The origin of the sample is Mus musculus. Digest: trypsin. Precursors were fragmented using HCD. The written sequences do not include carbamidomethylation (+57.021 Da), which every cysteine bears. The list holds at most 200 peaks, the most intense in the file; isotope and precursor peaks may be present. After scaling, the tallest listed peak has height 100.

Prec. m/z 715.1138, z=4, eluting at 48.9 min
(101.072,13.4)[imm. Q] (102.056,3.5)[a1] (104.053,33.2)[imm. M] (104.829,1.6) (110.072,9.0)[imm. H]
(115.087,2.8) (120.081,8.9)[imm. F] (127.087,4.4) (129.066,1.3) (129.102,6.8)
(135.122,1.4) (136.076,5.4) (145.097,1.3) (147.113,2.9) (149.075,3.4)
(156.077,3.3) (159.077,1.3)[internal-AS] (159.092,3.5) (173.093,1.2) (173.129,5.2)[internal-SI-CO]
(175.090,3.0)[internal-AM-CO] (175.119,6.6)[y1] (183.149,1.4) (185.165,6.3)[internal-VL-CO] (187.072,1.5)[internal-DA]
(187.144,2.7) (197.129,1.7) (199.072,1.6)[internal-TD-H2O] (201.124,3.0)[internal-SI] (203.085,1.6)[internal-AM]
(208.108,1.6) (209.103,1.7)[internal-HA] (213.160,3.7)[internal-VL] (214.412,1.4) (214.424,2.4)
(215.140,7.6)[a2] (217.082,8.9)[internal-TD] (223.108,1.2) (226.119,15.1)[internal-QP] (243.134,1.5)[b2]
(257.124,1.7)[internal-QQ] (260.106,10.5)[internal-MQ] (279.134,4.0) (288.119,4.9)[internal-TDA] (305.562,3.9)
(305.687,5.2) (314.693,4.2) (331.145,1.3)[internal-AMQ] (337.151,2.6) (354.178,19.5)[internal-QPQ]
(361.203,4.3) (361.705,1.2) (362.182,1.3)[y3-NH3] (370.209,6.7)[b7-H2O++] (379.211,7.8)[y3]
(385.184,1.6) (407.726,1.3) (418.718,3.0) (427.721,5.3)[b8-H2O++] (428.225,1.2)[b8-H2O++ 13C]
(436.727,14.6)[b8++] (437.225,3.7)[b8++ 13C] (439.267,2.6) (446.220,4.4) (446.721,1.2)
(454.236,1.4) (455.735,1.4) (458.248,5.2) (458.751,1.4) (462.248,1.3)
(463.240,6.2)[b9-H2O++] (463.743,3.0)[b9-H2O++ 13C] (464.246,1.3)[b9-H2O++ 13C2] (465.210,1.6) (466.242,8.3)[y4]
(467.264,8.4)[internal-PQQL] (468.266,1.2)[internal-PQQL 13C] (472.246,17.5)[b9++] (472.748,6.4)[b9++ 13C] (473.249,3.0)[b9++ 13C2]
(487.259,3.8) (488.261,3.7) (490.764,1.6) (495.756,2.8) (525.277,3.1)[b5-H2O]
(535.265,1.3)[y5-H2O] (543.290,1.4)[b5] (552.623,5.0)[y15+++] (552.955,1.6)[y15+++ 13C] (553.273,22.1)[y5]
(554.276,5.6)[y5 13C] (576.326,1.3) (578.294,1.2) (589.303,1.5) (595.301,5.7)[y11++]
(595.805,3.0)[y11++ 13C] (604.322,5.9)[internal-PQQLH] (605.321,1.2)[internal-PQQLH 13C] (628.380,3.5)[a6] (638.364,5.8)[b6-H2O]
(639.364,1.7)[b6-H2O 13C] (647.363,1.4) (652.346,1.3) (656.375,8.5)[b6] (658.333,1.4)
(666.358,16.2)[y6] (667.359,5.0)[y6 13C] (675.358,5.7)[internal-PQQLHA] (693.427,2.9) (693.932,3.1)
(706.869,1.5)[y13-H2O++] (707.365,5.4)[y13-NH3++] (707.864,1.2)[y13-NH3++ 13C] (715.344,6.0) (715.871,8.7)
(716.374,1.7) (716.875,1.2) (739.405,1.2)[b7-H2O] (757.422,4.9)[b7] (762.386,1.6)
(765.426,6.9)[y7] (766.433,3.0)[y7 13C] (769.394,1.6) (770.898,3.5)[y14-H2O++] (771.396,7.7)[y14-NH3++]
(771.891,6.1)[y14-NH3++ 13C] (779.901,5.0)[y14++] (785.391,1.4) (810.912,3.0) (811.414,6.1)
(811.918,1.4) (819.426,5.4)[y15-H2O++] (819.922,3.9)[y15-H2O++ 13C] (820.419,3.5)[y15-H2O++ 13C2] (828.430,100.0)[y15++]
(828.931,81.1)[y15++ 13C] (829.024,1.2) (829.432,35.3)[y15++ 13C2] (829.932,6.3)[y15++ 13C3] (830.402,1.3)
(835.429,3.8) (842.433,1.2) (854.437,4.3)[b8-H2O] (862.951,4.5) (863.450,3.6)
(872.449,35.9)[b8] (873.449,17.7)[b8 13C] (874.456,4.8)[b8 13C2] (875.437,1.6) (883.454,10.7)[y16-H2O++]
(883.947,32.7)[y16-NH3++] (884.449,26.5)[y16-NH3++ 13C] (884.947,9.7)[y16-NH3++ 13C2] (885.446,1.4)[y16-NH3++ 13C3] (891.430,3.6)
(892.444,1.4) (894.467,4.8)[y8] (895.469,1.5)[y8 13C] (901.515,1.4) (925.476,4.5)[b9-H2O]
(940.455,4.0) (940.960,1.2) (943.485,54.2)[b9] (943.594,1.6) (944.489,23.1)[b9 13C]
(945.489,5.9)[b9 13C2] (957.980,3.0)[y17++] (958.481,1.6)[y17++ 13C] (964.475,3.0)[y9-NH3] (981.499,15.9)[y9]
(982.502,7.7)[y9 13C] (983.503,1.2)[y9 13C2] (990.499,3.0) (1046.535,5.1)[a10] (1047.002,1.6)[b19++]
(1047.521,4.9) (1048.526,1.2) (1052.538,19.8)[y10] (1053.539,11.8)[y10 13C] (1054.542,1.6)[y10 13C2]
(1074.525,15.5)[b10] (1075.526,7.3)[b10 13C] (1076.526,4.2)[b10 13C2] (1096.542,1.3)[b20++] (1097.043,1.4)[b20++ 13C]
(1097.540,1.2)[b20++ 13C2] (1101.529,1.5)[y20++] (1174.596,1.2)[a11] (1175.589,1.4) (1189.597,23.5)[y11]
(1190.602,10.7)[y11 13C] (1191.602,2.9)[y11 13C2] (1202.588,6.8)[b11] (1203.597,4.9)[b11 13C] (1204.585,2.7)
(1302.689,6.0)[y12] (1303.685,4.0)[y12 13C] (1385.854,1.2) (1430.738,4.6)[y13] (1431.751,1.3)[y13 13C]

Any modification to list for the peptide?
No, there is none to report.

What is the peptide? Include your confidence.
ELRGSITDAMQPQQLHASEVLSSGFR
Certainty: 99%

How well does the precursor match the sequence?
Against the calculated m/z of 715.1120, the error is +2.5 ppm.

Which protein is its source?
von Willebrand factor A domain-containing protein 1 (Vwa1, Q8R2Z5), residues 204 to 229.

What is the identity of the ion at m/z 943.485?
Identity of m/z 943.485: b9 - the first 9 residues (ELRGSITDA), charge 1+.